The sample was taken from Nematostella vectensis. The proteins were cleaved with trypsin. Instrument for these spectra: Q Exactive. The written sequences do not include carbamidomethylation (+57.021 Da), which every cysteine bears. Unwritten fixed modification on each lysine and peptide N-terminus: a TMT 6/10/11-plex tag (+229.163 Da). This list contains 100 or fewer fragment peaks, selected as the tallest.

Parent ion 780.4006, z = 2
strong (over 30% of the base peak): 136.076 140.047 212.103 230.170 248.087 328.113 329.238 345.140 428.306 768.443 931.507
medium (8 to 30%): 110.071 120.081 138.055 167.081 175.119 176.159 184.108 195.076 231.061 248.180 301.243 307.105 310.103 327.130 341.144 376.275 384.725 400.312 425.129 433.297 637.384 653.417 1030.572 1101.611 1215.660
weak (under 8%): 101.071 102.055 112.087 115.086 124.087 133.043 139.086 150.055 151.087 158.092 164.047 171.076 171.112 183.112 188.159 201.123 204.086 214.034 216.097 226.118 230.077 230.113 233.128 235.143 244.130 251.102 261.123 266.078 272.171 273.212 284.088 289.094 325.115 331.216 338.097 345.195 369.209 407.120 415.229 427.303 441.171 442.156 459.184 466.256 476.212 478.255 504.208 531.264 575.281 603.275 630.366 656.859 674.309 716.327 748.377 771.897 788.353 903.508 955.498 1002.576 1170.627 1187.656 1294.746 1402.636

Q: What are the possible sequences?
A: VVPQDYVANPND [0.99]

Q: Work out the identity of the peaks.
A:
345.140 → y3
428.306 → b2
768.443 → b5
230.170 → tag ion
136.076 → imm. Y
212.103 → int. NP
931.507 → b6
329.238 → b1
328.113 → y3-NH3
248.087 → y2
341.144 → int. PQD
1215.660 → b9
1030.572 → b7
1101.611 → b8
301.243 → a1
231.061 → y2-NH3
184.108 → int. NP-CO
327.130 → y3-H2O
400.312 → a2
653.417 → b4
504.208 → int. PQDY
226.118 → int. PQ
442.156 → y4-NH3
903.508 → a6
603.275 → int. PQDYV
101.071 → imm. Q
1002.576 → a7
230.077 → y2-H2O
1187.656 → a9
459.184 → y4
171.112 → int. VA
674.309 → int. PQDYVA
441.171 → y4-H2O

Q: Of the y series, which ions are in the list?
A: y2, y3 and y4.

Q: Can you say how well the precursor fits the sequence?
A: Since the calculated m/z is 780.3988, the error works out to +2.3 ppm.